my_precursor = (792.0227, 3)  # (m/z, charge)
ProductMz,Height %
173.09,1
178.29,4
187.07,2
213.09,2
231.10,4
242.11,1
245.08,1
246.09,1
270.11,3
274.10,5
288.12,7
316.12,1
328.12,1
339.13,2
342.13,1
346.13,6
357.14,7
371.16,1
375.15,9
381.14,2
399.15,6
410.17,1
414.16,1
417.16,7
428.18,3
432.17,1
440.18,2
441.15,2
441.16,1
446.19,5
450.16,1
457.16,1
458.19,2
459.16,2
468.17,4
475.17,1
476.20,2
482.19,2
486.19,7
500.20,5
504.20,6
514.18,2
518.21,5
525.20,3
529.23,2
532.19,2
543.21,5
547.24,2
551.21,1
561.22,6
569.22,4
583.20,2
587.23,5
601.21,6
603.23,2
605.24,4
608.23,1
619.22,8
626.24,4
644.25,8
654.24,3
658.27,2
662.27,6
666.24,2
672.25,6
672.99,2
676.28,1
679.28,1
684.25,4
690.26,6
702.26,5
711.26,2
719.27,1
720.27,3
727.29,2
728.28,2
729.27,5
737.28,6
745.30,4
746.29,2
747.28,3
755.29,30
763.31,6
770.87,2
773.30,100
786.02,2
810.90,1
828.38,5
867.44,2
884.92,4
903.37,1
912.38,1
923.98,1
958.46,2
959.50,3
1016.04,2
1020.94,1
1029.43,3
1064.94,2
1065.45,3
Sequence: (-17.03)-QMDTFIDHDRDMTFSYAAVK, good, 90%
Mods: cyclisation to pyroglutamate on the N-terminus | Chemical formula: C104H152N26O34S2 | Precursor mass error: +2.4 ppm | Intensity explained: 7% | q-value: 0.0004 | Protein match: Ribonucleoside-diphosphate reductase 1 subunit alpha (nrdA, P00452) | Position in protein: 130-149 | Protein's organism: Escherichia coli | Stretches of unproven order: Q1-D3, H8-D11, M12-S15, Y16-A17, V19-K20
Fragment matches:
770.87	y13^2
828.38	y14^2
884.92	y15^2
958.46	y16^2
672.99	y17^3
459.16	b4
679.28	b11^2
912.38	b15^2
1029.43	b17^2
1064.94	b18^2
441.15	b4-18
903.37	b15-18^2
786.02	parent-18^3
1065.45	b18^2+i

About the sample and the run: Derived from Escherichia coli. Conditions of this sample: fraction: peptide SEC fraction 8. The proteins underwent trypsin digestion. Which instrument and fragmentation? Orbitrap Fusion Lumos and HCD.